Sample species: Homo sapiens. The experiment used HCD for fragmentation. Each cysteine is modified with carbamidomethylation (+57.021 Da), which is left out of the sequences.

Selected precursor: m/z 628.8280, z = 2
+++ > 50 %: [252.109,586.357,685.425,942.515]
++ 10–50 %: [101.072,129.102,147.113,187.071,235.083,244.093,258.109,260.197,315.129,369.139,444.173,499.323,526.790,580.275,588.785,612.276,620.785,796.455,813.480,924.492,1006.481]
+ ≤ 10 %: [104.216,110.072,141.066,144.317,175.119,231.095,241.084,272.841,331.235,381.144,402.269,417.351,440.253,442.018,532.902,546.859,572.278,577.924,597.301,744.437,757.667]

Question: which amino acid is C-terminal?
K = lysine.

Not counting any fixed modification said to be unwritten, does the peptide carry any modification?
No, none.

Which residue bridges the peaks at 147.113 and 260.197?
With a residue mass of 113.084, leucine or isoleucine (L/I) matches the gap of 113.084.

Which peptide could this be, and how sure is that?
{"ADQEQVSPAAIK": "almost certain"}

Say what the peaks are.
101.072 imm Q; 129.102 y1-H2O; 147.113 y1; 187.071 b2; 244.093 internal-DQ; 258.109 internal-QE; 260.197 y2; 315.129 b3; 331.235 y3; 402.269 y4; 444.173 b4; 499.323 y5; 526.790 y10-H2O^2; 586.357 y6; 685.425 y7; 796.455 y8-NH3; 813.480 y8; 942.515 y9

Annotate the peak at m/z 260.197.
At m/z 260.197 the ion is y2, which denotes the last 2 residues (IK), charge 1+.